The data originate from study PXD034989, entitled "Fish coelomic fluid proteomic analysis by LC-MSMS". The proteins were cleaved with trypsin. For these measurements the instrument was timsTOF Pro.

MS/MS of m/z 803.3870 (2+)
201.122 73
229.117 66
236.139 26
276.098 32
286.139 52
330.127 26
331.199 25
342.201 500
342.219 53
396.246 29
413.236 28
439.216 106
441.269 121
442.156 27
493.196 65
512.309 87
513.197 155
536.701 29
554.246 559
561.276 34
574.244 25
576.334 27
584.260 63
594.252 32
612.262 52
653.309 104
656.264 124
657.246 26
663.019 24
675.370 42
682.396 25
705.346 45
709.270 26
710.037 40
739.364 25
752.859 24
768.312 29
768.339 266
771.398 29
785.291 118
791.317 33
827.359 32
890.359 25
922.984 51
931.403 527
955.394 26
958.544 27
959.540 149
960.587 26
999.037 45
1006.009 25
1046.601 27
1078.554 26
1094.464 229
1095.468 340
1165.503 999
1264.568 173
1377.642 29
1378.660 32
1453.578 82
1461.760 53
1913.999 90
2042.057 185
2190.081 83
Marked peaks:
439.216: y(3) +YEK
554.246: y(4) +D
653.309: y(5) +V
768.339: y(6) +D
931.403: y(7) +Y
1094.464: y(8) +Y
1165.503: y(9) +A
1264.568: y(10) +V
1377.642: y(11) +L
229.117: b(2) +DL
342.201: b(3) +L
441.269: b(4) +V
512.309: b(5) +A
675.370: b(6) +Y
574.244: y(9)-H2O++
201.122: a(2)
330.127: DVD internal
442.156: YYD internal
513.197: AYYD internal
Candidate peptides:
1) DLLVAYYDVDYEK | 0.99
Mass error: -1.0 ppm
Observed mass: 1604.759 Da